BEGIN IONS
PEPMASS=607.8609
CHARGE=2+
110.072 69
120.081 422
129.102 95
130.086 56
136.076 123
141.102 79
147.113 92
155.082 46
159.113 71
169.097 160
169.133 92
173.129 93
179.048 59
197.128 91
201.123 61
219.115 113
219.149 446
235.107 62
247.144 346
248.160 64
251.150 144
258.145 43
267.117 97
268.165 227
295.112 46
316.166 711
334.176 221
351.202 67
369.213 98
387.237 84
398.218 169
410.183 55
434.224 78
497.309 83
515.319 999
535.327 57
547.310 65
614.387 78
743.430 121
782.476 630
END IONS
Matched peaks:
| m/z | ion |
|---|---|
| 147.11 | y1 |
| 248.16 | y2 |
| 515.32 | y5 |
| 614.39 | y6 |
| 782.48 | y8 |
| 247.14 | b2 |
| 334.18 | b3 |
| 129.10 | y1-H2O |
| 130.09 | y1-NH3 |
| 497.31 | y5-H2O |
| 316.17 | b3-H2O |
| 219.15 | a2 |
| 141.10 | int(PA-CO) |
| 155.08 | int(PG) |
| 169.10 | int(PA) |
| 169.13 | int(VP-CO) |
| 197.13 | int(VP) |
| 235.11 | int(FS) |
| 268.17 | int(VPA) |
| 369.21 | int(PGLT) |
| 535.33 | int(PAVPGL) |
| 120.08 | imm(F) |
Best hit: VFSVPAVPGLTK, probability 99%
Elemental formula: C58H95N13O15 | Calculated mass: 1213.7071 Da | Intensity explained: 77% | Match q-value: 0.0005 | Neutral mass: 1213.707 Da | Stretches of unproven order: V1-F2, P5-A6, P8-L10

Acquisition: The study's record names Spodoptera frugiperda and Trichoplusia ni. The sample: strain: Sf21; material: cells; extract: tryptic peptides, high pH reversed-phase prefractionated; method: MaxQuant Andromeda peak list, HCD FTMS. The enzyme used for digestion was trypsin. Fragment peaks have been charge-reduced to 1+ wherever their charge could be determined.